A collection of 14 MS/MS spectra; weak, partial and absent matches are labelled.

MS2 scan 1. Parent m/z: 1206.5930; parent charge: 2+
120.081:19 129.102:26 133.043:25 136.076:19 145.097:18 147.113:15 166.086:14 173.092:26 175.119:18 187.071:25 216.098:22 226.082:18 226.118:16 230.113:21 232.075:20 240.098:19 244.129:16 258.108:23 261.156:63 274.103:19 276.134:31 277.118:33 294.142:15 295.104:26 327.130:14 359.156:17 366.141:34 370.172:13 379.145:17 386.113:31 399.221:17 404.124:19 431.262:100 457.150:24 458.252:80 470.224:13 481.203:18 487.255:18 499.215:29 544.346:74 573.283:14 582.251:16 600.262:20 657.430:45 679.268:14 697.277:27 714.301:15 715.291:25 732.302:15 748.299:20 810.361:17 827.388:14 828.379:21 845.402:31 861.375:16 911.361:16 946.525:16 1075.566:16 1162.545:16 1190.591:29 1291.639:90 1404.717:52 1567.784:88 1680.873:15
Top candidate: TAGESATNIYITDESSDILGLNK (high, 99%)
Explained intensity: 60%
Fragment annotation: 129.102: y1-H2O | 136.076: imm Y | 145.097: a2 | 147.113: y1 | 173.092: b2 | 187.071: GE internal | 216.098: TN internal | 230.113: b3 | 240.098: AGE-H2O internal | 244.129: y2-NH3 | 258.108: AGE internal | 261.156: y2 | 274.103: GES internal | 359.156: b4 | 399.221: DILG internal | 431.262: y4 | 499.215: b6-H2O | 544.346: y5 | 600.262: b7-H2O | 657.430: y6 | 714.301: b8-H2O | 715.291: b8-NH3 | 827.388: b9-H2O | 828.379: b9-NH3 | 845.402: b9 | 946.525: y9 | 1075.566: y10 | 1190.591: y11 | 1291.639: y12 | 1404.717: y13 | 1567.784: y14 | 1680.873: y15

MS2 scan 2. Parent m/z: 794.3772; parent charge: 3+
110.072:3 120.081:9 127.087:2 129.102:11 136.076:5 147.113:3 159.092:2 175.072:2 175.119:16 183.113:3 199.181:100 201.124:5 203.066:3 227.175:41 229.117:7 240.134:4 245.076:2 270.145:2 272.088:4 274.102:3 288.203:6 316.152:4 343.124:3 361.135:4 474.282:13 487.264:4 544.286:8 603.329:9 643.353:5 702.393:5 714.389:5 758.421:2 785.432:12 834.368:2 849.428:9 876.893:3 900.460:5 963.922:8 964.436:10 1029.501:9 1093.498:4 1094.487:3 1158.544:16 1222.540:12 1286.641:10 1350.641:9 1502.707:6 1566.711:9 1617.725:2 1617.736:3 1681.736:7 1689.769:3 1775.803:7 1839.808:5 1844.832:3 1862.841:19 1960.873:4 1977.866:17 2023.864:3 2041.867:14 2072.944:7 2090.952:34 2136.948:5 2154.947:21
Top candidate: LILDSSADSEKEEDM[+15.9949]VEWLR (high, 99%)
Explained intensity: 81%
Fragment annotation: 159.092: imm W | 175.072: SS internal | 175.119: y1 | 199.181: a2 | 201.124: LD-CO internal | 203.066: DS internal | 227.175: b2 | 229.117: LD internal | 245.076: ED internal | 274.102: SAD internal | 288.203: y2 | 316.152: LDS internal | 361.135: DSSA internal | 474.282: y3 | 603.329: y4 | 702.393: y5 | 785.432: y6-CH4SO | 849.428: y6 | 876.893: y14 2+ | 900.460: y7-CH4SO | 963.922: y16 2+ | 1029.501: y8-CH4SO | 1093.498: y8 | 1158.544: y9-CH4SO | 1222.540: y9 | 1286.641: y10-CH4SO | 1350.641: y10 | 1502.707: y12-CH4SO | 1566.711: y12 | 1617.736: y13-CH4SO | 1681.736: y13 | 1775.803: y15-CH4SO | 1839.808: y15 | 1862.841: y16-CH4SO | 1977.866: y17-CH4SO | 2023.864: y17-H2O | 2041.867: y17 | 2090.952: y18-CH4SO | 2136.948: y18-H2O | 2154.947: y18

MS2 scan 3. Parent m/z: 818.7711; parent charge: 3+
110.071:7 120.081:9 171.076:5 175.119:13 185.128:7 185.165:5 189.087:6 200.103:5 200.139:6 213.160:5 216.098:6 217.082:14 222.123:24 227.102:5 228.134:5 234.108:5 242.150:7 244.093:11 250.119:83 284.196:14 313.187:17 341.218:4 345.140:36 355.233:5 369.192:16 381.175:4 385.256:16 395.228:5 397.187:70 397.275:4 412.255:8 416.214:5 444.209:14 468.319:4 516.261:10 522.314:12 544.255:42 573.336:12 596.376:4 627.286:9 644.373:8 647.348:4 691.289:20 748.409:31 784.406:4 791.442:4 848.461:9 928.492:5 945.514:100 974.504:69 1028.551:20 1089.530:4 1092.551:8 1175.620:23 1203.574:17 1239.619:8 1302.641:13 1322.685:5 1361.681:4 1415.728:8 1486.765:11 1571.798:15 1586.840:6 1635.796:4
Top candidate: TDQVIQALVALVNDPEPEHPLR (high, 99%)
Explained intensity: 35%
Protein match: Ubiquitin-conjugating enzyme E2-18 kDa (LOC118274732, A0A2H1V4K3)
Fragment annotation: 110.071: imm H | 175.119: y1 | 189.087: a2 | 217.082: b2 | 284.196: ALV internal | 313.187: IQA internal | 341.218: QVI internal | 345.140: b3 | 355.233: ALVA internal | 385.256: y3 | 412.255: VIQA internal | 416.214: a4 | 444.209: b4 | 522.314: y4 | 748.409: y6 | 974.504: y8 | 1089.530: y9 | 1203.574: y10 | 1302.641: y11 | 1415.728: y12 | 1486.765: y13

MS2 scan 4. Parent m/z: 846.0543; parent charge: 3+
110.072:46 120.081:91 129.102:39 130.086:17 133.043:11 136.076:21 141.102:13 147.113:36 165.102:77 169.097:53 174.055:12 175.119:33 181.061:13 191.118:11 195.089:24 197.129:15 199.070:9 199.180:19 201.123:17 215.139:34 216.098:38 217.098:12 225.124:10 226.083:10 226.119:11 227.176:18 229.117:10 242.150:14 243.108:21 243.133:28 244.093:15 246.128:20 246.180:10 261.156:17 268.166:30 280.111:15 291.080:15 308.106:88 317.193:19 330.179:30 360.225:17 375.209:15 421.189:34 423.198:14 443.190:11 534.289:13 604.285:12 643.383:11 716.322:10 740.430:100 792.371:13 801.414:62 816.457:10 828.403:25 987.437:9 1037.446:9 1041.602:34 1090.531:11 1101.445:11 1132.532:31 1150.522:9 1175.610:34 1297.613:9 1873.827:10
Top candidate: FC[+57.0215]LLETSC[+57.0215]EQEDHFPPSVNVK (fairly high, 90%)
Explained intensity: 34%
Fragment annotation: 110.072: imm H | 120.081: imm F | 129.102: y1-H2O | 130.086: y1-NH3 | 133.043: imm C(cam) | 147.113: y1 | 246.180: y2 | 280.111: a2 | 308.106: b2 | 360.225: y3 | 421.189: b3 | 643.383: y6 | 740.430: y7 | 1873.827: y16

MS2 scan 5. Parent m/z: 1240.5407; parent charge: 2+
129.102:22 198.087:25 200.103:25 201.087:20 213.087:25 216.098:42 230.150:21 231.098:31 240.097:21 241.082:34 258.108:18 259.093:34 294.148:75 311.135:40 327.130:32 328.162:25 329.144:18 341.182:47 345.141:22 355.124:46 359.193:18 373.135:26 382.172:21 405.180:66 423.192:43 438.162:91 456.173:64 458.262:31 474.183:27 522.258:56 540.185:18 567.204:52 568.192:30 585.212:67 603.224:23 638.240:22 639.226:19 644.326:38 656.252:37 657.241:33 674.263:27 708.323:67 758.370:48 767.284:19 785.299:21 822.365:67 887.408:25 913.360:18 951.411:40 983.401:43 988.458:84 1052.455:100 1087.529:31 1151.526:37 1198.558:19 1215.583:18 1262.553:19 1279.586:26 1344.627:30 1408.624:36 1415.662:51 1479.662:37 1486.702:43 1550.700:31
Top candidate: EENTEAQQAAEQVTENGEVEM[+15.9949]K (high, 99%)
Explained intensity: 83%
Fragment annotation: 129.102: y1-H2O | 198.087: NT-H2O internal | 200.103: AQ internal | 201.087: EA internal | 216.098: NT internal | 230.150: y2-CH4SO | 231.098: a2 | 240.097: EQ-H2O internal | 241.082: b2-H2O | 258.108: EQ internal | 259.093: b2 | 294.148: y2 | 311.135: EAQ-H2O internal | 328.162: AQQ internal | 329.144: EAQ internal | 345.141: a3 | 355.124: b3-H2O | 359.193: y3-CH4SO | 373.135: b3 | 405.180: y3-H2O | 423.192: y3 | 456.173: b4-H2O | 458.262: y4-CH4SO | 474.183: b4 | 522.258: y4 | 585.212: b5-H2O | 603.224: b5 | 644.326: y6-CH4SO | 656.252: b6-H2O | 657.241: b6-NH3 | 674.263: b6 | 708.323: y6 | 758.370: y7-CH4SO | 785.299: b7-NH3 | 822.365: y7 | 887.408: y8-CH4SO | 913.360: b8-NH3 | 951.411: y8 | 983.401: b9-H2O | 988.458: y9-CH4SO | 1052.455: y9 | 1087.529: y10-CH4SO | 1151.526: y10 | 1215.583: y11-CH4SO | 1262.553: y11-NH3 | 1279.586: y11 | 1344.627: y12-CH4SO | 1408.624: y12 | 1415.662: y13-CH4SO | 1479.662: y13 | 1486.702: y14-CH4SO | 1550.700: y14

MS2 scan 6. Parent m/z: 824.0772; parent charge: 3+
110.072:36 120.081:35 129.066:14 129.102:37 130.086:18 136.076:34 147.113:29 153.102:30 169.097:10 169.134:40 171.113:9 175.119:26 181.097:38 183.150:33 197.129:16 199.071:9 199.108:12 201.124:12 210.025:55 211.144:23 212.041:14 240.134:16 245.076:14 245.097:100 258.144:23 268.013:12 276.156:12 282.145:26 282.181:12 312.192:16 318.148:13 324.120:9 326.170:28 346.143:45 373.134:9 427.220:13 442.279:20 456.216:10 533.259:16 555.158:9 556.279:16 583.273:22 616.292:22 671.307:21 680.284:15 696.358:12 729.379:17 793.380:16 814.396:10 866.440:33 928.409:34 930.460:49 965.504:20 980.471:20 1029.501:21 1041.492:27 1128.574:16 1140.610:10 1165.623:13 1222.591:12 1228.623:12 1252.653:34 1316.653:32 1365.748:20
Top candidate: GAGIALGMFNTDASIIDFAHSSFK (low, 60%)
Fragment annotation: 110.072: imm H | 120.081: imm F | 129.066: b2 | 129.102: y1-H2O | 130.086: y1-NH3 | 147.113: y1

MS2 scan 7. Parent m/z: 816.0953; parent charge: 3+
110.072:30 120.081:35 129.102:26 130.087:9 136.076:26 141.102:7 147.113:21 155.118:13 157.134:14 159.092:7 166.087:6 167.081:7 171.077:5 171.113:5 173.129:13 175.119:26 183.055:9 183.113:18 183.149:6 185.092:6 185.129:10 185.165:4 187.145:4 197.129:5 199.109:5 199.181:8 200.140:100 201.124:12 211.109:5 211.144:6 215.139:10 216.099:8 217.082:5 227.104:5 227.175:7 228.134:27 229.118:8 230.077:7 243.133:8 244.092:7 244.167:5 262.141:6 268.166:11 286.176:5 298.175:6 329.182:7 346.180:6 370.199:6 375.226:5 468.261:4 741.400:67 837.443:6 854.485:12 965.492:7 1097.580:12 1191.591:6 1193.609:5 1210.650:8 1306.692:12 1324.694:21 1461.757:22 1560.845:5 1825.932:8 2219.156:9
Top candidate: NITSELDLVHNLNELPQNLNR (high, 99%)
Explained intensity: 55%
Fragment annotation: 110.072: imm H | 175.119: y1 | 183.149: LP-CO internal | 187.145: IT-CO internal | 197.129: IT-H2O internal | 200.140: a2 | 201.124: LD-CO internal | 211.109: b2-NH3 | 211.144: LP internal | 215.139: IT internal | 216.099: NE-CO internal | 217.082: SE internal | 228.134: b2 | 229.118: LD internal | 243.133: EL internal | 244.092: NE internal | 329.182: b3 | 741.400: y6 | 854.485: y7 | 1097.580: y9 | 1210.650: y10 | 1306.692: y11-H2O | 1324.694: y11 | 1461.757: y12 | 2219.156: y19

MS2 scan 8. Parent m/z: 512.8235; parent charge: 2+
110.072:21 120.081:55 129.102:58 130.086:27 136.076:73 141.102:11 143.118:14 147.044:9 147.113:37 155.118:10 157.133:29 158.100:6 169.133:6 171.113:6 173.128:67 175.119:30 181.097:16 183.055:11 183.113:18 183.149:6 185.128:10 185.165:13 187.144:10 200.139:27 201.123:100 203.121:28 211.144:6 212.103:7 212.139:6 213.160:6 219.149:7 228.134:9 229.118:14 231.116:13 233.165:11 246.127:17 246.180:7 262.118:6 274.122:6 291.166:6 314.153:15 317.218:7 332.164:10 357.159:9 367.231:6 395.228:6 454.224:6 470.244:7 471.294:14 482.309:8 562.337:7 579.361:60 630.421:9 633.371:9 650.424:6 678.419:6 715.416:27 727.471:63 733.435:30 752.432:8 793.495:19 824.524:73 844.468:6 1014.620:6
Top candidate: TVPPSIIGLK (high, 99%)
Explained intensity: 38%
Protein match: Probable G-protein coupled receptor Mth-like 4 isoform X1 (LOC118272992, A0A9R0DP37)
Fragment annotation: 129.102: y1-H2O | 130.086: y1-NH3 | 147.113: y1 | 173.128: a2 | 183.113: b2-H2O | 201.123: b2 | 317.218: y3 | 367.231: a4 | 395.228: b4 | 630.421: y6 | 727.471: y7 | 824.524: y8

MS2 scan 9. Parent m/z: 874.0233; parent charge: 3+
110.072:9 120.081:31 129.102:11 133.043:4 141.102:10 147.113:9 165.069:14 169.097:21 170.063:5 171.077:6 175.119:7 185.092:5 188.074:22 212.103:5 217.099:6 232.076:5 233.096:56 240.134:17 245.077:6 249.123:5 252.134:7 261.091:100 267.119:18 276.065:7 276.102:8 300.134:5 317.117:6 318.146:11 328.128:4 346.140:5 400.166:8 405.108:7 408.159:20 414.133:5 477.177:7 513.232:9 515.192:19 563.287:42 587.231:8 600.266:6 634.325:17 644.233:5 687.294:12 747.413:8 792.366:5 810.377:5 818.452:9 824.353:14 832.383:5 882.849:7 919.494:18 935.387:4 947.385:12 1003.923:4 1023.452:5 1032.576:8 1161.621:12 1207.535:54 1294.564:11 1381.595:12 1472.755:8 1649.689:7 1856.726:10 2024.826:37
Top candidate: MEFSTPAAC[+57.0215]DESSPSAQHSSHDEL (high, 99%)
Explained intensity: 61%
Protein match: Glucosidase 2 subunit beta (LOC118269710, A0A2H1VSG9)
Fragment annotation: 110.072: imm H | 120.081: imm F | 133.043: imm C(cam) | 141.102: PA-CO internal | 169.097: PA internal | 185.092: SP internal | 232.076: AC[+57.0215] internal | 233.096: a2 | 240.134: PAA internal | 245.077: DE internal | 261.091: b2 | 276.065: C[+57.0215]D internal | 400.166: PAAC[+57.0215] internal | 405.108: C[+57.0215]DE internal | 408.159: b3 | 477.177: b4-H2O | 513.232: y4 | 515.192: PAAC[+57.0215]D internal | 600.266: y5 | 644.233: PAAC[+57.0215]DE internal | 687.294: y6 | 824.353: y7 | 935.387: y8-NH3 | 1023.452: y9 | 1207.535: y11 | 1294.564: y12 | 1381.595: y13 | 1856.726: y17 | 2024.826: y19

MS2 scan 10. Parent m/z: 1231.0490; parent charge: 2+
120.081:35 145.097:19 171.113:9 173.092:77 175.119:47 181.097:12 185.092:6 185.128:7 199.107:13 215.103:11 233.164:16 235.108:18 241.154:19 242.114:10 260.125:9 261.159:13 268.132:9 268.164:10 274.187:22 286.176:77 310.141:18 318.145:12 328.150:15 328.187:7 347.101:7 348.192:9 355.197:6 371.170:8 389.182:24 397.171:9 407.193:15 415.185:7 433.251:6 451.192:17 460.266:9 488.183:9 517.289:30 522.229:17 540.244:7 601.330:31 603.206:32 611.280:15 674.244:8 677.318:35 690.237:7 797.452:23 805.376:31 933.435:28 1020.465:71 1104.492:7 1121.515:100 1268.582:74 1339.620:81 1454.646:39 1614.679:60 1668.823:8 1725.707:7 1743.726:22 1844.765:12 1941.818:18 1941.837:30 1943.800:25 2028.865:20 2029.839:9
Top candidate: TAIFSPTEC[+57.0215]DAFTSQQC[+57.0215]GWVR (high, 99%)
Explained intensity: 78%
Fragment annotation: 120.081: imm F | 145.097: a2 | 171.113: PT-CO internal | 173.092: b2 | 175.119: y1 | 181.097: PT-H2O internal | 185.092: SP internal | 185.128: AI internal | 199.107: PT internal | 233.164: IF-CO internal | 235.108: FS internal | 261.159: IF internal | 268.164: b3-H2O | 274.187: y2 | 286.176: b3 | 310.141: PTE-H2O internal | 328.150: PTE internal | 347.101: C[+57.0215]DA internal | 348.192: IFS internal | 407.193: AFTS internal | 415.185: SPTE internal | 460.266: y3 | 488.183: PTEC[+57.0215] internal | 517.289: y4 | 603.206: PTEC[+57.0215]D internal | 674.244: PTEC[+57.0215]DA internal | 677.318: y5 | 805.376: y6 | 933.435: y7 | 1020.465: y8 | 1104.492: y9-NH3 | 1121.515: y9 | 1268.582: y10 | 1339.620: y11 | 1454.646: y12 | 1614.679: y13 | 1725.707: y14-H2O | 1743.726: y14 | 1844.765: y15 | 1941.818: y16 | 2028.865: y17

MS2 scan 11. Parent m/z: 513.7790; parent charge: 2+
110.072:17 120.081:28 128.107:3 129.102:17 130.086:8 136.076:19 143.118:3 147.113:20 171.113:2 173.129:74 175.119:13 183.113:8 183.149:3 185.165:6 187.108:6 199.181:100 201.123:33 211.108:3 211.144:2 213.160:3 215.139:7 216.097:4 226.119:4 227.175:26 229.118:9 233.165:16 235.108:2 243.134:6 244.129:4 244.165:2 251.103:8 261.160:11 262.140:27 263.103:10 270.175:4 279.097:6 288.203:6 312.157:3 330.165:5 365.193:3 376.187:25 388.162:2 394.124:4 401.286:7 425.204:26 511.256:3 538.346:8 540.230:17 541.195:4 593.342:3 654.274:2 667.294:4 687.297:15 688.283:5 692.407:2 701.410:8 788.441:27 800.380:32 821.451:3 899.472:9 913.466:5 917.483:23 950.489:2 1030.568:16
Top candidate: LILFDYDK (high, 99%)
Explained intensity: 55%
Fragment annotation: 120.081: imm F | 129.102: y1-H2O | 130.086: y1-NH3 | 136.076: imm Y | 147.113: y1 | 199.181: a2 | 227.175: b2 | 233.165: LF-CO internal | 235.108: FD-CO internal | 244.129: y2-H2O | 251.103: DY-CO internal | 261.160: LF internal | 262.140: y2 | 263.103: FD internal | 279.097: DY internal | 376.187: LFD internal | 394.124: DYD internal | 425.204: y3 | 540.230: y4 | 541.195: FDYD internal | 687.297: y5 | 800.380: y6 | 913.466: y7

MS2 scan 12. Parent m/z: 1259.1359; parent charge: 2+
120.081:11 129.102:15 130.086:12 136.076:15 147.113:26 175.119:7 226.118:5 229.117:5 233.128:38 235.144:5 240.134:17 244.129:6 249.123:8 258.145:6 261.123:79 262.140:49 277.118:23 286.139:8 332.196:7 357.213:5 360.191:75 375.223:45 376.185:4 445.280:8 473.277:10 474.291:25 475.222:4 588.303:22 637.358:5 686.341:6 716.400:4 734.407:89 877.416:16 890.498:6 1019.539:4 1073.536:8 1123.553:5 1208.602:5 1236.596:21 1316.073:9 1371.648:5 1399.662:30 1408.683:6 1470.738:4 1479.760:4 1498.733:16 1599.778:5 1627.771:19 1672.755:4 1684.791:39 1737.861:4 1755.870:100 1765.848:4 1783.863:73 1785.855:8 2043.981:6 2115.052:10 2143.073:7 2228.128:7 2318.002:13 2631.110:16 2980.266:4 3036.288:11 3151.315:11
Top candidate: FEVSSNGRPVYYVEGVPYVIDK (high, 99%)
Explained intensity: 83%
Fragment annotation: 120.081: imm F | 129.102: y1-H2O | 130.086: y1-NH3 | 136.076: imm Y | 147.113: y1 | 229.117: EV internal | 233.128: PY-CO internal | 244.129: y2-H2O | 249.123: a2 | 261.123: PY internal | 262.140: y2 | 277.118: b2 | 286.139: VEG internal | 357.213: y3-H2O | 360.191: PVY internal | 375.223: y3 | 376.185: b3 | 473.277: PYVI internal | 474.291: y4 | 588.303: PYVID internal | 637.358: y5 | 716.400: y6-H2O | 734.407: y6 | 877.416: b8 | 890.498: y8 | 1019.539: y9 | 1073.536: b10 | 1208.602: a11 | 1236.596: b11 | 1399.662: b12 | 1470.738: a13 | 1498.733: b13 | 1599.778: a14 | 1627.771: b14 | 1684.791: b15 | 1755.870: a16 | 1765.848: b16-H2O | 1783.863: b16 | 2043.981: b18

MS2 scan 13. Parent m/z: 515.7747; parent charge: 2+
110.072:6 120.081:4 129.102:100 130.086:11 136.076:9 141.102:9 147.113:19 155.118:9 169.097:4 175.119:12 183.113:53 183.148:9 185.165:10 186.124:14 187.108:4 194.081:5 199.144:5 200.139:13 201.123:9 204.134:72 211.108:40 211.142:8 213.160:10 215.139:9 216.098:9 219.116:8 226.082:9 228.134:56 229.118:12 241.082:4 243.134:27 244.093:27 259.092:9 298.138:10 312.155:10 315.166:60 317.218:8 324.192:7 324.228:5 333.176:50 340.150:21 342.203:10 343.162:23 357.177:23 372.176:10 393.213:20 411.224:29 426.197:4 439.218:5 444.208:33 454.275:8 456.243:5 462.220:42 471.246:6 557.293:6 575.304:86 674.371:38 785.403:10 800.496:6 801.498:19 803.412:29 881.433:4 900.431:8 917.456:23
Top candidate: LNEVLEEGK (high, 99%)
Explained intensity: 78%
Fragment annotation: 129.102: y1-H2O | 130.086: y1-NH3 | 147.113: y1 | 185.165: VL-CO internal | 186.124: y2-H2O | 187.108: y2-NH3 | 200.139: a2 | 201.123: EV-CO internal | 204.134: y2 | 211.108: b2-NH3 | 213.160: VL internal | 215.139: LE-CO internal | 216.098: NE-CO internal | 226.082: NE-H2O internal | 228.134: b2 | 229.118: EV internal | 241.082: EE-H2O internal | 243.134: LE internal | 244.093: NE internal | 259.092: EE internal | 315.166: y3-H2O | 324.192: EVL-H2O internal | 333.176: y3 | 340.150: b3-NH3 | 342.203: EVL internal | 343.162: NEV internal | 357.177: b3 | 372.176: LEE internal | 439.218: b4-NH3 | 444.208: y4-H2O | 456.243: b4 | 462.220: y4 | 471.246: EVLE internal | 557.293: y5-H2O | 575.304: y5 | 674.371: y6 | 785.403: y7-H2O | 803.412: y7 | 900.431: y8-NH3 | 917.456: y8

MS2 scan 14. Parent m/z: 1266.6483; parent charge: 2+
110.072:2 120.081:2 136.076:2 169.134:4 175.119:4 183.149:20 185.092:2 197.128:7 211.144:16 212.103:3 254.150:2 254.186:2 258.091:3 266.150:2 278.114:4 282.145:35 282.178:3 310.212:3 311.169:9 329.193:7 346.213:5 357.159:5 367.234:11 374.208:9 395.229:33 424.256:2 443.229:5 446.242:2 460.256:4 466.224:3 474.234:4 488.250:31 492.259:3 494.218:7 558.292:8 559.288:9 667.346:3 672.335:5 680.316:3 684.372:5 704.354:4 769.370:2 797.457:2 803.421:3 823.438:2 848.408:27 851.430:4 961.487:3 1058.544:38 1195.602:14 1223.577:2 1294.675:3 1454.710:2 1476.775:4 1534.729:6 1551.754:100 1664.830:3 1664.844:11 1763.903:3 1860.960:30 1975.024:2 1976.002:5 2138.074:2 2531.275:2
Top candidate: [+42.0106]-AAPIYNPVIPC[+57.0215]VHPIPAGMYPGR (high, 99%)
Explained intensity: 88%
Protein match: Galectin (LOC118278601, A0A9R0F5E5)
Fragment annotation: 110.072: imm H | 136.076: imm Y | 169.134: PV-CO internal | 175.119: y1 | 183.149: PI-CO internal | 185.092: b2 | 197.128: PV internal | 211.144: PI internal | 212.103: NP internal | 254.150: a3 | 258.091: PC[+57.0215] internal | 278.114: YN internal | 282.145: b3 | 310.212: PVI internal | 311.169: NPV internal | 329.193: y3 | 357.159: PC[+57.0215]V internal | 367.234: a4 | 374.208: PIY internal | 395.229: b4 | 424.256: NPVI internal | 474.234: YNPV internal | 488.250: PIYN internal | 492.259: y4 | 494.218: PC[+57.0215]VH internal | 558.292: b5 | 672.335: b6 | 680.316: y6 | 684.372: PIYNPV internal | 704.354: PC[+57.0215]VHPI internal | 848.408: y8 | 851.430: b8-NH3 | 961.487: y9 | 1058.544: y10 | 1195.602: y11 | 1294.675: y12 | 1454.710: y13 | 1534.729: y14-NH3 | 1551.754: y14 | 1664.844: y15 | 1763.903: y16 | 1860.960: y17 | 2138.074: y19

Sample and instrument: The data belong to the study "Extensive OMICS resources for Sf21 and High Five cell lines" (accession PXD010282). Species in the dataset: Spodoptera frugiperda and Trichoplusia ni. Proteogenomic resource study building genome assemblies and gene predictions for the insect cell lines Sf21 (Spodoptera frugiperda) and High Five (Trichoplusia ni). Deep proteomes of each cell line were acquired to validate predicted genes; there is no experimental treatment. Enzyme used for proteolysis: trypsin. Fragment m/z values are singly charged equivalents where a charge could be assigned, and as recorded otherwise.